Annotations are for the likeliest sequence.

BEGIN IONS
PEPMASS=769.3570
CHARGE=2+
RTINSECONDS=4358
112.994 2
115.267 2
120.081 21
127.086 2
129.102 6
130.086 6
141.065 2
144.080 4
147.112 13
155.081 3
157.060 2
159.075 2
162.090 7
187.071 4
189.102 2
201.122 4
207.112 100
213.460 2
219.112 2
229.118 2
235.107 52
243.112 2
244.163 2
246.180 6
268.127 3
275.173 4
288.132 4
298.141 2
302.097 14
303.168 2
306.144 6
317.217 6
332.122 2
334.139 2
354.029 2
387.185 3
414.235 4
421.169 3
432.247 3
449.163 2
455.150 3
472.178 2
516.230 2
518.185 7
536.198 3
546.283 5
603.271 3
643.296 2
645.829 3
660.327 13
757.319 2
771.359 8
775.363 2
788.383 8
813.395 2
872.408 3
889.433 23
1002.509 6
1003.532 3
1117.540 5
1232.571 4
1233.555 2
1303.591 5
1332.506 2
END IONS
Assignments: 147.112 is y1; 246.180 is y2; 317.217 is y3; 432.247 is y4; 546.283 is y5; 660.327 is y6; 788.383 is y7; 889.433 is y8; 1002.509 is y9; 1117.540 is y10; 1232.571 is y11; 1303.591 is y12; 235.107 is b2; 306.144 is b3; 421.169 is b4; 536.198 is b5; 129.102 is y1-18; 130.086 is y1-17; 414.235 is y4-18; 643.296 is y6-17; 771.359 is y7-17; 872.408 is y8-17; 288.132 is b3-18; 518.185 is b5-18; 207.112 is a2; 159.075 is AD-28 internal; 187.071 is AD internal; 201.122 is DL-28 internal; 219.112 is FA internal; 229.118 is DL internal; 302.097 is ADD internal; 334.139 is FAD internal; 449.163 is FADD internal; 472.178 is QNND internal; 120.081 is immonium F
Match: SFADDLTQNNDAVK (confident)
Formula: C64H100N18O26; Precursor error: -4.0 ppm; Matched intensity: 83%; Cleavages seen: 12 of 13; Measured neutral mass: 1536.699 Da

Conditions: Proteins were digested with trypsin. Peptides were fragmented with HCD and the spectra were recorded on Q Exactive.